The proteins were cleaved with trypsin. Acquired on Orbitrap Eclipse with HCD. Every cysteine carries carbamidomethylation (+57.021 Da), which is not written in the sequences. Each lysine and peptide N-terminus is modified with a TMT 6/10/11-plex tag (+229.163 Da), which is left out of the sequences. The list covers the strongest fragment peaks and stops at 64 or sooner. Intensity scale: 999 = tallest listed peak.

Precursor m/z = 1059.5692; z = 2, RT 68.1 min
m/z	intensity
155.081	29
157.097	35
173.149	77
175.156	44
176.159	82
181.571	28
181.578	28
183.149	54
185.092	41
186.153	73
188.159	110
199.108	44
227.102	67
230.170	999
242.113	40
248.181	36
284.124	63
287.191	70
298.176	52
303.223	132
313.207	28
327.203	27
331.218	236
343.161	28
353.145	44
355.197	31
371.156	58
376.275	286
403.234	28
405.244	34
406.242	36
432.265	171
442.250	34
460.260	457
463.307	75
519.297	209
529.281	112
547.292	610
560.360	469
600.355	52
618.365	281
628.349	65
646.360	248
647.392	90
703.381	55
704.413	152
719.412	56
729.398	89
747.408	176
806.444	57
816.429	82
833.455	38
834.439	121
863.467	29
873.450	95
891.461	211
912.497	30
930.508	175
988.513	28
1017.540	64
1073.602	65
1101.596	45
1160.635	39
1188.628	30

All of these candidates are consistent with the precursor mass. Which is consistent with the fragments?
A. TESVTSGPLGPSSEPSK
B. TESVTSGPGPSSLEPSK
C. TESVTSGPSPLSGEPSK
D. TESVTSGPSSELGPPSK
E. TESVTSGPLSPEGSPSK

E, that is, TESVTSGPLSPEGSPSK. b and y ions matched to peaks: 14 for A, 12 for B, 12 for C, 11 for D and 18 for E.

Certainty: very high
Peak assignments:
155.081 → int GP
157.097 → int SP-CO
185.092 → int SP
199.108 → int PE-CO
227.102 → int PE
230.170 → cleaved tag
242.113 → int SGP
284.124 → int PEG
298.176 → int PLS
303.223 → a1
331.218 → b1
343.161 → int TSGP
355.197 → int SGPL
371.156 → int SPEG
376.275 → y1
432.265 → a2
442.250 → b2-H2O
460.260 → b2
463.307 → y2
519.297 → a3
529.281 → b3-H2O
547.292 → b3
560.360 → y3
618.365 → a4
628.349 → b4-H2O
646.360 → b4
647.392 → y4
704.413 → y5
719.412 → a5
729.398 → b5-H2O
747.408 → b5
806.444 → a6
816.429 → b6-H2O
833.455 → y6
834.439 → b6
863.467 → a7
873.450 → b7-H2O
891.461 → b7
912.497 → y7-H2O
930.508 → y7
988.513 → b8
1017.540 → y8
1073.602 → a9
1101.596 → b9
1160.635 → a10
1188.628 → b10